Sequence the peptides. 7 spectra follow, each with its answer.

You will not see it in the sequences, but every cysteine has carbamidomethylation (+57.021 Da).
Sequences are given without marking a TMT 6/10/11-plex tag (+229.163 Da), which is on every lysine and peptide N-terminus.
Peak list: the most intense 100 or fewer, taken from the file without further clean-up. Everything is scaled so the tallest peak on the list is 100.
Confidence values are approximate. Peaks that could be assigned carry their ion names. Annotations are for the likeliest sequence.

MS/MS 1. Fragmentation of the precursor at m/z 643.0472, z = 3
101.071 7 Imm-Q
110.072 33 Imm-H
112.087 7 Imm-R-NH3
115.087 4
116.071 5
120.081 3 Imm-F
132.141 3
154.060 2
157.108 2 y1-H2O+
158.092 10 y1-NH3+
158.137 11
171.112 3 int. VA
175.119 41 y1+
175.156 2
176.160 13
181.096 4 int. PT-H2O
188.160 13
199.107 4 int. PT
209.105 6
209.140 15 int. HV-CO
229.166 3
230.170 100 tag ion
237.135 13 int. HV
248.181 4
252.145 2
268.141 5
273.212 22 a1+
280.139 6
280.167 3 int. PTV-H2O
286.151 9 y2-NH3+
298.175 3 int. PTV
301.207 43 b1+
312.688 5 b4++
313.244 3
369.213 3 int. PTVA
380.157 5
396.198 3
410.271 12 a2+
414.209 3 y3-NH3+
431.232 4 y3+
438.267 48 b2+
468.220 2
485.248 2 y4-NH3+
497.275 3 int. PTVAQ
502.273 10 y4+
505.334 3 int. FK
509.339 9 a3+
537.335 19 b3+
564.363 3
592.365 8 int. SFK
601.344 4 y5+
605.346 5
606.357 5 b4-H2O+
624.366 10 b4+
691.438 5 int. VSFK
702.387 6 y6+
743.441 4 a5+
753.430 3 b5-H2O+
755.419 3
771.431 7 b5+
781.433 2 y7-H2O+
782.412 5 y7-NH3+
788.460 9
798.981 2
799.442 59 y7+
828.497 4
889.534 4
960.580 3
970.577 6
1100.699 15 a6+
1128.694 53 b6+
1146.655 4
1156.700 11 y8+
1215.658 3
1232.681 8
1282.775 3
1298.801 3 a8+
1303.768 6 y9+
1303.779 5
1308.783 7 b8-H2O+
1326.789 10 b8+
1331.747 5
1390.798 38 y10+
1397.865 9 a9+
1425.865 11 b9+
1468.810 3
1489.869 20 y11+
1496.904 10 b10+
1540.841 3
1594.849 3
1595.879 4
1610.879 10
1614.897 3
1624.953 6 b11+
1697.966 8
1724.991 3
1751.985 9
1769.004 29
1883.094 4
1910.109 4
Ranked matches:
1. AHVSFKPTVAQQR	0.99
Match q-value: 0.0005
Organism: Homo sapiens
Neutral mass: 1926.120 Da

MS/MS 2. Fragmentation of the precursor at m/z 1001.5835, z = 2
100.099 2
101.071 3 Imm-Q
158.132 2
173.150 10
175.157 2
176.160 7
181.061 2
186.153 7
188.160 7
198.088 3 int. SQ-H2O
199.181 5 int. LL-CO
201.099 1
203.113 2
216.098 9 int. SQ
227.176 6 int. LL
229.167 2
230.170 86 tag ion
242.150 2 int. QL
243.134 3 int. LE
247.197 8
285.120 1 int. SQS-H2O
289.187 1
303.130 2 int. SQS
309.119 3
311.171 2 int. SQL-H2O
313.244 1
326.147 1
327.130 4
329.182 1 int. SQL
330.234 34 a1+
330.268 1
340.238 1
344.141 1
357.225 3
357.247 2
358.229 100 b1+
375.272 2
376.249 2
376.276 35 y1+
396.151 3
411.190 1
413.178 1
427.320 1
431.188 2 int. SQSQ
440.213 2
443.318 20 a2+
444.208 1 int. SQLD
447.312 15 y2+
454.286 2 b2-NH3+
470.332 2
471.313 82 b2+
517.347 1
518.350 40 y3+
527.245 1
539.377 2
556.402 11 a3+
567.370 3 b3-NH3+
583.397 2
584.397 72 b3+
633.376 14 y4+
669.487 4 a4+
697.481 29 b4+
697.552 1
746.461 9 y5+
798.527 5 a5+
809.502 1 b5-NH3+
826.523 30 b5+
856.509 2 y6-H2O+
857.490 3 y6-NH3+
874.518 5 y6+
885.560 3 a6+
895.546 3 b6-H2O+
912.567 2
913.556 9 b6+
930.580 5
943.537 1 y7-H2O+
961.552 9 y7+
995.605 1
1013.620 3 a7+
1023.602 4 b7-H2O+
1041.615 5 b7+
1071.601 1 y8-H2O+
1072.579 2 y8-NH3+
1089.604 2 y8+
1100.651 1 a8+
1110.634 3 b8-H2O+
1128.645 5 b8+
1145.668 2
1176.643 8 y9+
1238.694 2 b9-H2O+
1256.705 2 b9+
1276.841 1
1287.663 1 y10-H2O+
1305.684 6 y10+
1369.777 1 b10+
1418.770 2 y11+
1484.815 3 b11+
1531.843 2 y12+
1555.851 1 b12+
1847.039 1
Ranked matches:
1. QLLLESQSQLDAAK	0.99
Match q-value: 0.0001
Organism: Homo sapiens
Neutral mass: 2001.152 Da

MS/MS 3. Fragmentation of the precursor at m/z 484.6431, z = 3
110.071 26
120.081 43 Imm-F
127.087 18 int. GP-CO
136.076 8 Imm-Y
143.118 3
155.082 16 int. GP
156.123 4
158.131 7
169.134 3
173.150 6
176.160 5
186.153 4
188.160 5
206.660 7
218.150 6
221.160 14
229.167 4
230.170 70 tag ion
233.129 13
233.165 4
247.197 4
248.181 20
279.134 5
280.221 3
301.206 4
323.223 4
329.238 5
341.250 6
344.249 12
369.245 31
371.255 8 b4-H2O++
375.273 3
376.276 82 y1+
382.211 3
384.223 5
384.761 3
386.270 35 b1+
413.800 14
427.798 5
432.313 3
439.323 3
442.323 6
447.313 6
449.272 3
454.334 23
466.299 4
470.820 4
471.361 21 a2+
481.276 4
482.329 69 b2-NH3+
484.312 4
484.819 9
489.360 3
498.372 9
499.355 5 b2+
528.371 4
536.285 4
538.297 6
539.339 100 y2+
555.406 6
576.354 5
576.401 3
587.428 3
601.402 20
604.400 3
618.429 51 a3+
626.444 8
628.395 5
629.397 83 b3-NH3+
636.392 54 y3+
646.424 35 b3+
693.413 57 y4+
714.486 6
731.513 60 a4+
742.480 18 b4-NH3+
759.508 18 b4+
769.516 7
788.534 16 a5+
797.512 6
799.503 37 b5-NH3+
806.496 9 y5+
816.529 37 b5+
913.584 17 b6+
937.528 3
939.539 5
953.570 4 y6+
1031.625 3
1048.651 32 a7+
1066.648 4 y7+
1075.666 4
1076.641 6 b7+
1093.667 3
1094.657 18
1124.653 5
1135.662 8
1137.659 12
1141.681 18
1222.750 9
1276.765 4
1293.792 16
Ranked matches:
1. RLFLGPYK	0.99
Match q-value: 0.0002
Organism: Homo sapiens
Neutral mass: 1450.907 Da

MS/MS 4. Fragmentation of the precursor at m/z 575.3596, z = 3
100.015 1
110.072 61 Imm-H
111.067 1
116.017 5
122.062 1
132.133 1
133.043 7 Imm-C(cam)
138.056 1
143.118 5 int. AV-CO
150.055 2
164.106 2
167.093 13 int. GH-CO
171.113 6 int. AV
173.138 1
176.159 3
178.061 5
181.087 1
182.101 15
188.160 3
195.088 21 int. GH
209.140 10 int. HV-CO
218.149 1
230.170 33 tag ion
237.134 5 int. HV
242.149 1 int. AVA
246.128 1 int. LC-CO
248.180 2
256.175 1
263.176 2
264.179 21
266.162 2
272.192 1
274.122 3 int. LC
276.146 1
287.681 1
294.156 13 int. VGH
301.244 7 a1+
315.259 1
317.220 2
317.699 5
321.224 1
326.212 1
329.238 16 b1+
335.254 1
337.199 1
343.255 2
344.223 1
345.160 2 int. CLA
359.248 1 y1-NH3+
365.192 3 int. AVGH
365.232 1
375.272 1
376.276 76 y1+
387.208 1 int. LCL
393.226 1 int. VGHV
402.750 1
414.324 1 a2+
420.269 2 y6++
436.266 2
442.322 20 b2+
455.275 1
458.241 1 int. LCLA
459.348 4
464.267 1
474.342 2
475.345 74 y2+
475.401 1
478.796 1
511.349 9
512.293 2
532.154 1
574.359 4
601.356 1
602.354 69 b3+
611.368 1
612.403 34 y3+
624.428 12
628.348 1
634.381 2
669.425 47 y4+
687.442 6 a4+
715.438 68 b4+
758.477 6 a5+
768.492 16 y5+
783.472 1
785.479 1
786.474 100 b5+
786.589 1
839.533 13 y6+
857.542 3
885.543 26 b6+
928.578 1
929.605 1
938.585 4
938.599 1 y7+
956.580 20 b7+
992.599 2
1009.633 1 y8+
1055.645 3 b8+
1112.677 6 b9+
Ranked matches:
1. VLCLAVAVGHVK	0.99
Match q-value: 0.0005
Organism: Homo sapiens
Neutral mass: 1723.057 Da

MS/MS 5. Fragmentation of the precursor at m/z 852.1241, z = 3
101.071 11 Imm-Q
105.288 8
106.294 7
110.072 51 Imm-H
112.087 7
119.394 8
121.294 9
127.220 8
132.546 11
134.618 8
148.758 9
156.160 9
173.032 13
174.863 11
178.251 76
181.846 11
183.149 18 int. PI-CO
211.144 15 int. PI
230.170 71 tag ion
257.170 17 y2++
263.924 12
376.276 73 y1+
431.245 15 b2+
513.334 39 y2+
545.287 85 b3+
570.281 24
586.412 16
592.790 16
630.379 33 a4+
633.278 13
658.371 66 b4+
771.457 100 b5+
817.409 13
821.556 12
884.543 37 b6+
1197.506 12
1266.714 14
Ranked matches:
1. SNNILLLQPIESDDMEHK	0.90
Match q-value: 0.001
Organism: Homo sapiens
Neutral mass: 2553.350 Da

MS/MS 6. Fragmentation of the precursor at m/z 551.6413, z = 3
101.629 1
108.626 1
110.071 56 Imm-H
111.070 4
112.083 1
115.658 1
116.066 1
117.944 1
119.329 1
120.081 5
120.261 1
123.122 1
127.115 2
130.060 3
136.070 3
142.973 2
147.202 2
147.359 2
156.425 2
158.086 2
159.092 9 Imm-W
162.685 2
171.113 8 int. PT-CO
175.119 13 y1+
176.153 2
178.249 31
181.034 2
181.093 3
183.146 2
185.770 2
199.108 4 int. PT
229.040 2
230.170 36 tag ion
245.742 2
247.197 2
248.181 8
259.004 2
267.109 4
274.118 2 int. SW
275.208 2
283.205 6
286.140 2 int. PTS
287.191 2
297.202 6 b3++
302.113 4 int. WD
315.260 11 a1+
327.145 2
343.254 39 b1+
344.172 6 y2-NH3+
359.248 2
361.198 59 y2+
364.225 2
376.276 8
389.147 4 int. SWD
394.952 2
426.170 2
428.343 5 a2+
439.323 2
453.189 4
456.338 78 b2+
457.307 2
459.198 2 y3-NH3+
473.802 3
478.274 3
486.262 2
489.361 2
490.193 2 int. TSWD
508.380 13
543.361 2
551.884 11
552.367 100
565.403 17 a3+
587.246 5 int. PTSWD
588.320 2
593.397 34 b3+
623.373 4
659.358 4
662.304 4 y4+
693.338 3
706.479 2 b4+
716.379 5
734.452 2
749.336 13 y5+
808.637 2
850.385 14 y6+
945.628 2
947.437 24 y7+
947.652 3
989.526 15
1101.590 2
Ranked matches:
1. ILHLPTSWDWR	0.99
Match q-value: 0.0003
Organism: Homo sapiens
Neutral mass: 1651.902 Da

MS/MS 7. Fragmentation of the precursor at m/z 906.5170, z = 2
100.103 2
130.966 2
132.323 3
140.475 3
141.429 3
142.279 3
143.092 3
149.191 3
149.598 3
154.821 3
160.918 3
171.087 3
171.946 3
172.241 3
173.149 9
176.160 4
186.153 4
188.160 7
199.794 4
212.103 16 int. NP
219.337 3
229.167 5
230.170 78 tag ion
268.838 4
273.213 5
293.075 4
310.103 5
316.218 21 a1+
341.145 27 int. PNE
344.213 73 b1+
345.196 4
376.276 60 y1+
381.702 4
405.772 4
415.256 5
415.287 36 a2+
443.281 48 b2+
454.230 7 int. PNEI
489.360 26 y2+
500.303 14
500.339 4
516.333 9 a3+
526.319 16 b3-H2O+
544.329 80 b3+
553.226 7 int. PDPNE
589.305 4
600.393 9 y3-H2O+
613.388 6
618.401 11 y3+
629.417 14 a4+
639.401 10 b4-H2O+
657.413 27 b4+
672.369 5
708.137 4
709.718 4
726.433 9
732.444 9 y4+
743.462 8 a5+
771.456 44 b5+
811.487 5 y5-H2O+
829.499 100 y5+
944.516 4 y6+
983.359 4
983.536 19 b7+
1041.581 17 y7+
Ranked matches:
1. NVTLNPDPNEIK	0.99
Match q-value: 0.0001
Organism: Homo sapiens
Neutral mass: 1811.019 Da

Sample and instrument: The sample was sourced from Homo sapiens. Protein cleavage by trypsin. The mass spectrometer used for acquisition was Q Exactive.